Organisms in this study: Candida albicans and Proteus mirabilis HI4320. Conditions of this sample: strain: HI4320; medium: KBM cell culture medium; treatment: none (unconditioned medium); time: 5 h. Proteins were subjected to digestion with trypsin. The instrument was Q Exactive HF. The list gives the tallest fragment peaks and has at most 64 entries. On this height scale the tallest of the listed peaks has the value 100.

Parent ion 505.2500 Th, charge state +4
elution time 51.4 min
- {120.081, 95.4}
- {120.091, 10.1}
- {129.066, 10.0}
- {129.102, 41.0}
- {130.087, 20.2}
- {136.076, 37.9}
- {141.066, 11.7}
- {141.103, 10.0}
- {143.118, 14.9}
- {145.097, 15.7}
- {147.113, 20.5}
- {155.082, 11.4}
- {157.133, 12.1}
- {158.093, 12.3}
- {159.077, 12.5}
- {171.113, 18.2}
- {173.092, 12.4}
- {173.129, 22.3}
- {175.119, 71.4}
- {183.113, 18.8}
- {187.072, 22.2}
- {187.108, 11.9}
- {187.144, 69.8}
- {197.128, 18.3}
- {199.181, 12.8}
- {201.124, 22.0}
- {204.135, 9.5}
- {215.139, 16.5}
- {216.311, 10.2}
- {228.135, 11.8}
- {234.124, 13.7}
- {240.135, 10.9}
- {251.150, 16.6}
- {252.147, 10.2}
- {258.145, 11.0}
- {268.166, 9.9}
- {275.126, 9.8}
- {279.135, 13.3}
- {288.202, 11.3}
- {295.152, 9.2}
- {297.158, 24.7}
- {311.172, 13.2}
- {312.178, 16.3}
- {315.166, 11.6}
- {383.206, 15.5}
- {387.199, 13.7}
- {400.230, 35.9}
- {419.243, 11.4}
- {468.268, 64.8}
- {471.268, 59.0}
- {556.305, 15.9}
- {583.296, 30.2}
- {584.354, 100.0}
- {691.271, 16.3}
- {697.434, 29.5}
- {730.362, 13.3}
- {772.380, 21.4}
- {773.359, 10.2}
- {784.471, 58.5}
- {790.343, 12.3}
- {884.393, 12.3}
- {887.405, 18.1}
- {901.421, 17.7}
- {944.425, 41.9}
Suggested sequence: AQHHGC(+57.02)VLTIGNFDGVHR
Assignment confidence: 90%
Matched intensity: 25%
Bonds covered: 8 of 17
Organism: Proteus mirabilis
Peak annotations: 120.08 imm. F, 175.12 y1, 468.27 y4, 583.30 y5, 901.42 y8, 691.27 b6, 312.18 y2, 730.36 y6, 158.09 y1-NH3, 790.34 b7, 884.39 y8-NH3, 295.15 y2-NH3